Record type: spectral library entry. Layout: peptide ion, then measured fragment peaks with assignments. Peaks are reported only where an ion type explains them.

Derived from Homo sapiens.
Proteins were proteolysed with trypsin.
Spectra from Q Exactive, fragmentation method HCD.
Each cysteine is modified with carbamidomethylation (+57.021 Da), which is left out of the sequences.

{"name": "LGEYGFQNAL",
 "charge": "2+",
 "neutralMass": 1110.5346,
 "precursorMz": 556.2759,
 "masses": [101.071, 102.055, 120.081, 132.102, 136.076, 171.113, 203.139, 300.156, 350.134, 463.217, 520.240, 667.305, 795.367],
 "heights": [38, 23, 100, 79, 27, 36, 31, 46, 14, 14, 21, 18, 17],
 "label": ["Imm-Q", "Imm-E", "Imm-F", "y1", "Imm-Y", "b2", "y2", "b3", "internal GEY", "b4", "b5", "b6", "b7"]}
Estimated confidence: 99%